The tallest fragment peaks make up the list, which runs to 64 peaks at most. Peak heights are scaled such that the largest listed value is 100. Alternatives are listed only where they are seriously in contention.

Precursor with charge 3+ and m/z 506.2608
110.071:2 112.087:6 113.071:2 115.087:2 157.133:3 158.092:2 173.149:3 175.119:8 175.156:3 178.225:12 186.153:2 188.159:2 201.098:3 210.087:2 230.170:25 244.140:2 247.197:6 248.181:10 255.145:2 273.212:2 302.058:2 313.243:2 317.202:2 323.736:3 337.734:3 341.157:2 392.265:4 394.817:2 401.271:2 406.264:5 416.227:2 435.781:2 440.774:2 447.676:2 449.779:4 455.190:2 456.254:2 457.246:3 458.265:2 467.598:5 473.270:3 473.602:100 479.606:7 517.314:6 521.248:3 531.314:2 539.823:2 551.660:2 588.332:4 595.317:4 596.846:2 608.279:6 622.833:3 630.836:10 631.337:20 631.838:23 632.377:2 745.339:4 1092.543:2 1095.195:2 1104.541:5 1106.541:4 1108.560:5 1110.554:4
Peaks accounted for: 473.602: precursor-H3PO4+++, 230.170: tag ion, 175.119: y1, 608.279: y5-H3PO4, 112.087: imm R-NH3, 406.264: b3++, 588.332: b6++, 745.339: y6-H3PO4, 449.779: b4++, 337.734: b2++, 521.248: y4-H3PO4, 110.071: imm H, 531.314: b5++, 440.774: b4-H2O++, 244.140: y2-H3PO4, 158.092: y1-NH3, 317.202: b1
Best match: (tmt)-SK(tmt)HSYNS(ph)R [almost certain, 99%]
Formula: C56[13C]8H104N17[15N]2O21P
Calculated monoisotopic mass: 1515.7601 Da
Precursor error: +0.3 ppm
Explained intensity: 48%
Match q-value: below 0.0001
From protein: Peptidyl-prolyl cis-trans isomerase G (Ppig, A2AR02)
Location: 553-560
Observed mass: 1515.761 Da

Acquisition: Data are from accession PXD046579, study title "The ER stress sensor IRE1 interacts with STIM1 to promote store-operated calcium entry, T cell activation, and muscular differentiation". Taxon: Mus musculus. Recorded for this sample: strain: mouse embryonic fibroblasts; material: cells; medium: 25 mM glucose medium; extract: Fe-NTA phosphopeptide enrichment; mixed genotypes: IRE1 knockout and IRE1 knockout with IRE1-HA re-expression. Cleaved with trypsin. Instrument: Orbitrap Fusion Lumos (fragmentation by HCD).